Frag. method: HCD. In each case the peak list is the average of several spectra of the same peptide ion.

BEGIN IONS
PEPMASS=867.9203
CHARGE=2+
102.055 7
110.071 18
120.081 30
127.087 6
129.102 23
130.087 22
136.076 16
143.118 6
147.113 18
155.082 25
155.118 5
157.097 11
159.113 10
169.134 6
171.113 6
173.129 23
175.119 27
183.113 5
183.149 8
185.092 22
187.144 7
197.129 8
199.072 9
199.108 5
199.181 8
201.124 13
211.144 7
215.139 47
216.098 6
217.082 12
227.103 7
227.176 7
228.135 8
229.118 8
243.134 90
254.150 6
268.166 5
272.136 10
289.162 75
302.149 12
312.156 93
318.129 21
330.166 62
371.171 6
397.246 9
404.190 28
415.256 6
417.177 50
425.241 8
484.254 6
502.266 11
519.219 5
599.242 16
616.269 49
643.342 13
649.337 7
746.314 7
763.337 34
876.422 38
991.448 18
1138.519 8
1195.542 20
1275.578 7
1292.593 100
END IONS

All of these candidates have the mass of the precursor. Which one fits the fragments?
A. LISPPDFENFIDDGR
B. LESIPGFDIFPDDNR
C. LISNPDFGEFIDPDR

Answer: B
b and y ions matched to peaks: 2 for A, 13 for B and 2 for C.

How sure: confident, 99%
Matched peaks: 175.119 (y1), 289.162 (y2), 404.190 (y3), 519.219 (y4), 616.269 (y5), 763.337 (y6), 876.422 (y7), 991.448 (y8), 1138.519 (y9), 1195.542 (y10), 1292.593 (y11), 243.134 (b2), 330.166 (b3), 272.136 (y2-NH3), 599.242 (y5-NH3), 746.314 (y6-NH3), 312.156 (b3-H2O), 425.241 (b4-H2O), 215.139 (a2), 127.087 (int(PG-CO)), 155.082 (int(PG)), 173.129 (int(SI-CO)), 183.113 (int(SI-H2O)), 183.149 (int(IP-CO)), 199.072 (int(ES-H2O)), 201.124 (int(SI)), 211.144 (int(IP)), 217.082 (int(ES)), 229.118 (int(DI)), 268.166 (int(IPG)), 302.149 (int(PGF)), 417.177 (int(PGFD)), 102.055 (Imm-E), 120.081 (Imm-F)